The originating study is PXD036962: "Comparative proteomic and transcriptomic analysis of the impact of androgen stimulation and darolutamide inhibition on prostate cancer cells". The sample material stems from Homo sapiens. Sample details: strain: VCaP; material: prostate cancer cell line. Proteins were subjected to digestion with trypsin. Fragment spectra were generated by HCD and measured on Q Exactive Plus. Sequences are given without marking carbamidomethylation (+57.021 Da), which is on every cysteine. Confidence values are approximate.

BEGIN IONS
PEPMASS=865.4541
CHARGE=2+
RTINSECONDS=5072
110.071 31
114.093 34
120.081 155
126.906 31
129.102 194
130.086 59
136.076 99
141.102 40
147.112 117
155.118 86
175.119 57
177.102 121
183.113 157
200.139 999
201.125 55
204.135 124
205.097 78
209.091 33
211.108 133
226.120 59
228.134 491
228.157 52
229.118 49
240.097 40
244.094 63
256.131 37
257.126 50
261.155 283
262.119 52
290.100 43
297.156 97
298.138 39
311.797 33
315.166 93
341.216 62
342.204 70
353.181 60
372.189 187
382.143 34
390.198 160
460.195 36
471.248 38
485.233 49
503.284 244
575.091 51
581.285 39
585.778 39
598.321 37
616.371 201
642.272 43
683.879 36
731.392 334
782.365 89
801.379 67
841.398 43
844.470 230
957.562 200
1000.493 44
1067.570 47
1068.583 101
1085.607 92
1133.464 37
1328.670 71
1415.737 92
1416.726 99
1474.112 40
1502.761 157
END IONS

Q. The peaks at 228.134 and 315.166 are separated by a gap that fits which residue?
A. The residue mass of serine (S) is 87.032, which matches the gap of 87.032.

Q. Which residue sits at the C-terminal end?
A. Lysine, i.e. K.

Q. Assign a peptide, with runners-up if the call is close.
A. NLSSDQQLIDLLENK
P(correct): 0.99
Other possibilities: none close

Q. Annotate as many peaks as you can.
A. {"129.102": "y1-H2O", "130.086": "y1-NH3", "147.112": "y1", "183.113": "internal LS-H2O", "200.139": "a2", "201.125": "internal LS", "211.108": "b2-NH3", "228.134": "b2", "229.118": "internal ID", "244.094": "internal DQ", "257.126": "internal QQ", "261.155": "y2", "290.100": "internal SSD", "297.156": "b3-H2O", "298.138": "b3-NH3", "315.166": "b3", "342.204": "internal LID", "372.189": "y3-H2O", "390.198": "y3", "471.248": "internal DLLE", "485.233": "internal DQQL", "503.284": "y4", "616.371": "y5", "731.392": "y6", "844.470": "y7", "957.562": "y8", "1415.737": "y12", "1502.761": "y13"}

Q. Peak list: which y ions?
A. y1, y2, y3, y4, y5, y6, y7, y8, y12 and y13.

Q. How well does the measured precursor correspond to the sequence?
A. The expected m/z is 865.4520, making the error +2.5 ppm.